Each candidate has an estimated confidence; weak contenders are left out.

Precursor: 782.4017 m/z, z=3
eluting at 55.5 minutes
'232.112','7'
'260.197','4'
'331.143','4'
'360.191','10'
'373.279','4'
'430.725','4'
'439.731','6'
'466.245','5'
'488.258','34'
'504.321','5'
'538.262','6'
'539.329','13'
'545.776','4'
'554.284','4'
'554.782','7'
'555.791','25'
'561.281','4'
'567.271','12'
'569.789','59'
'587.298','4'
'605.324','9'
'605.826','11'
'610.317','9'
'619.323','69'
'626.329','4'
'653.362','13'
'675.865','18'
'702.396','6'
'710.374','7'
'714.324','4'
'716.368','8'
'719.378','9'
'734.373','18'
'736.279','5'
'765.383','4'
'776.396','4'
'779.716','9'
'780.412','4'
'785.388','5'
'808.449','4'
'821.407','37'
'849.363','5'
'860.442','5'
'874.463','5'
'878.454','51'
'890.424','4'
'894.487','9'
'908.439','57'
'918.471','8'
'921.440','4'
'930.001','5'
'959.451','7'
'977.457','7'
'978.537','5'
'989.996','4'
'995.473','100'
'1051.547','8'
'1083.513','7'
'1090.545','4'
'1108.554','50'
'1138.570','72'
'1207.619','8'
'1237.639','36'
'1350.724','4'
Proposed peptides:
* C(cam)VAVHPTLPYVLSSSDDMLIK - secure, 99%
Modified residues: carbamidomethylation on C1
Elemental formula: C104H169N25O32S2
Calculated monoisotopic mass: 2344.1807 Da
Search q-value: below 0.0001
Interpreted peaks: 995.473 is y9, 1138.570 is b10, 619.323 is b11^2, 569.789 is b10^2, 908.439 is y8, 878.454 is b8, 1108.554 is y10, 821.407 is y7, 1237.639 is b11, 488.258 is b9^2, 675.865 is b12^2, 734.373 is y6, 567.271 is b5, 360.191 is int. PYV, 719.378 is b13^2, 610.317 is b11-18^2, 1207.619 is y11, 716.368 is y6-18, 554.782 is y10^2, 710.374 is b13-18^2, 232.112 is a2, 977.457 is y9-18, 439.731 is b8^2, 504.321 is y4, 860.442 is b8-18, 260.197 is y2, 331.143 is b3, 921.440 is b17^2, 430.725 is b8-18^2, 1350.724 is b12, 373.279 is y3, 545.776 is y10-18^2, 1090.545 is y10-18, 776.396 is parent-18^3, 890.424 is y8-18

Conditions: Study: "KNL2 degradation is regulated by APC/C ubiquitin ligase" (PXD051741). Material from Arabidopsis thaliana was analysed. Sample details: extract: IgG bead affinity purification, in-gel tryptic digest. Digestion enzyme: trypsin. The experiment used maXis as its mass spectrometer.